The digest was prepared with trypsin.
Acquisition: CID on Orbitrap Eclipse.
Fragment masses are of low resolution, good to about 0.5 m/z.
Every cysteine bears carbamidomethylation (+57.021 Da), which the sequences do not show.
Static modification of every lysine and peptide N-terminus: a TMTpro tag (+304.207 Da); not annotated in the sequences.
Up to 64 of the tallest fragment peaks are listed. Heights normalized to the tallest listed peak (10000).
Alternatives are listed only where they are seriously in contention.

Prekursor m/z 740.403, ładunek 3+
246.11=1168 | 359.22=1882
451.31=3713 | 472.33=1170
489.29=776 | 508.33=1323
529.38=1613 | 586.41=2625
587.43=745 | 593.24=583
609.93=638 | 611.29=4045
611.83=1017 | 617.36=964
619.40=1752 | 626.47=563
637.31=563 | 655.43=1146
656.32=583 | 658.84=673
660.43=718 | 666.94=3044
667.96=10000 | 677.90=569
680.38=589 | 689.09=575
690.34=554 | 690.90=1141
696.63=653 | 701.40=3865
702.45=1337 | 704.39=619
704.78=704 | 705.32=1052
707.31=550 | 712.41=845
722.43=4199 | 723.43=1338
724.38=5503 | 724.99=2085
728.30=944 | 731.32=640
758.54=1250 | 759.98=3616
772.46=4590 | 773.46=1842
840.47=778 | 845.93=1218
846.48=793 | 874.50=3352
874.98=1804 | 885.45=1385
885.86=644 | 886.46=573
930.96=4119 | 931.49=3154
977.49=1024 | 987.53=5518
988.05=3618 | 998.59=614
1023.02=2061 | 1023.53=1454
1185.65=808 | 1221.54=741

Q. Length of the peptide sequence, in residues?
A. The peptide has 18 residues.

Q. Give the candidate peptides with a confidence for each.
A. PEELGFDELLADGGLIAR (firm)

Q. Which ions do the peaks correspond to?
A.
| m/z | ion |
|---|---|
| 246.11 | y2 |
| 359.22 | y3 |
| 472.33 | y4 |
| 529.38 | y5 |
| 586.41 | y6 |
| 587.43 | y6+i |
| 611.29 | b8^2 |
| 658.84 | b9-H2O^2 |
| 660.43 | b3 |
| 667.96 | b9^2 |
| 701.40 | y7 |
| 702.45 | y7+i |
| 724.38 | b10^2 or y14^2 |
| 759.98 | b11^2 |
| 772.46 | y8 |
| 845.93 | b13^2 |
| 874.50 | b14^2 |
| 885.45 | y9 |
| 930.96 | b15^2 |
| 977.49 | b6 |
| 987.53 | b16^2 |
| 998.59 | y10 |
| 1023.02 | b17^2 |
| 1221.54 | b8 |

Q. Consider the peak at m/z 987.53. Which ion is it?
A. The ion observed at m/z 987.53 is b16^2. It represents the first 16 residues (PEELGFDELLADGGLI), charge 2+.

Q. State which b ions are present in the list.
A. b3, b6, b8, b9, b11, b13, b14, b15, b16 and b17.

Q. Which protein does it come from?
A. Uncharacterized protein (KY5_4970, A0A291QEJ6), residues 2 to 19.